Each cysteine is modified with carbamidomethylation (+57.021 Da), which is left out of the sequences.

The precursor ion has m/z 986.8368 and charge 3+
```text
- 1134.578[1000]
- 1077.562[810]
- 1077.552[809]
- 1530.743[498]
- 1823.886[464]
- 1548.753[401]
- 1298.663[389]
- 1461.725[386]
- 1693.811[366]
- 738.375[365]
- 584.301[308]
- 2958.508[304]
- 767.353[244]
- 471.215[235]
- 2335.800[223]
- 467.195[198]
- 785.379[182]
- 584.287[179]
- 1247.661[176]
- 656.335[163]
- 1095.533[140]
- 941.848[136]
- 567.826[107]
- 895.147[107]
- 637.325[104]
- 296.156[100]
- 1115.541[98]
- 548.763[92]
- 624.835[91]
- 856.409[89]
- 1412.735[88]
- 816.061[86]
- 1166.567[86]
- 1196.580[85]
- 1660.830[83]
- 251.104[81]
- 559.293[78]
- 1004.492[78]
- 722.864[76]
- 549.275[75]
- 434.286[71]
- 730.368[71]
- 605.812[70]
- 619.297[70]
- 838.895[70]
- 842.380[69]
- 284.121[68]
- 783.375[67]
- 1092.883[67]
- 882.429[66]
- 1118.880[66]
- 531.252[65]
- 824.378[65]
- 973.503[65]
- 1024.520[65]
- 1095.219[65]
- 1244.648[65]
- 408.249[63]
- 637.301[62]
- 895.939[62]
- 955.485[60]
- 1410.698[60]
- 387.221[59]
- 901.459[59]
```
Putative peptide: NENLLAEGATTIAYSYIGPELTEAVYR
How sure: probable, 90%
Monoisotopic mass: 2957.4658 Da; Error: +7.7 ppm; Share of listed intensity explained: 52%; Bonds covered: 11 of 26; Protein: Enoyl-[acyl-carrier-protein] reductase [NADH] (fabV, A5FE91); Protein positions: 209-235; Measured neutral mass: 2957.489 Da; Order not shown by the fragments: N1-L4, A6-T10, T11-A13, P19-L21, E23-R27
Ions assigned: 251.104 int(YS), 284.121 int(GPE), 387.221 int(ATTI), 471.215 b4, 584.301 b5, 637.325 y5, 738.375 y6, 767.353 b7-NH3, 824.378 b8-NH3, 973.503 y17 2+, 1077.562 y9, 1134.578 y10, 1244.648 y23 2+, 1247.661 y11, 1298.663 b13, 1461.725 b14, 1530.743 b15-H2O, 1548.753 b15, 1660.830 y14, 1693.811 b16-H2O

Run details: The origin of the sample is Flavobacterium johnsoniae. Enzyme: trypsin. Measured on timsTOF Pro.